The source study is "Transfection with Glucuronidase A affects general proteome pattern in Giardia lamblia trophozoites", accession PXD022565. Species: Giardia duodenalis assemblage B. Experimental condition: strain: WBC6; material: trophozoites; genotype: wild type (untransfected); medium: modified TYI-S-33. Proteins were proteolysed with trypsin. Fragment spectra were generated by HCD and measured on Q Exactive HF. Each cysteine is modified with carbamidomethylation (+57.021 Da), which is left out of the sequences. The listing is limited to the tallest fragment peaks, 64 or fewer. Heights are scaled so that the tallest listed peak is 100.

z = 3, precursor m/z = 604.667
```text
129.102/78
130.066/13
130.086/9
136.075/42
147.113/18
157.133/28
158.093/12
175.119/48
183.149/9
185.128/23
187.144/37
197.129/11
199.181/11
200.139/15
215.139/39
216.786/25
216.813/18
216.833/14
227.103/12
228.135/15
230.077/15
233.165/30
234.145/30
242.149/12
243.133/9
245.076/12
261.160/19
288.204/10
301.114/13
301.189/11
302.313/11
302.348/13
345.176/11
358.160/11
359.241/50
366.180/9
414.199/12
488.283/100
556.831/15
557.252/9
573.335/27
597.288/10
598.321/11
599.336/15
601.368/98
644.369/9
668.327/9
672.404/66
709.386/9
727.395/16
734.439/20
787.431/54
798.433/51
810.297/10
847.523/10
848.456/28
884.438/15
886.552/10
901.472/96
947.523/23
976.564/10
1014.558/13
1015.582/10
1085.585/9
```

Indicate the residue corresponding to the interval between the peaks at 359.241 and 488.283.
That is a gap of 129.042, so it matches glutamate (E) (residue mass 129.043).

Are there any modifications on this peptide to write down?
Nope.

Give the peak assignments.
y1 +R 175.119, y2 +L 288.204, y3 +A 359.241, y4 +E 488.283, y5 +L 601.368, y5^2 301.189, y6 +A 672.404, y7 +D 787.431, y8 +N 901.472, y9 +L 1014.558, y10 +A 1085.585, b5 599.336, b6 +Q 727.395, b7 +A 798.433, y1-17 158.093, y8-17 884.438, y11-18^2 598.321, b6-18 709.386, AL-28 internal 157.133, AL internal 185.128, LN-28 internal 200.139, EL-28 internal 215.139, LN internal 228.135, ND internal 230.077, LQ internal 242.149, EL internal 243.133, DE internal 245.076, NDA internal 301.114, DEL internal 358.160, ALND internal 414.199

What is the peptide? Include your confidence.
LKDELQALNDALEALR (98%)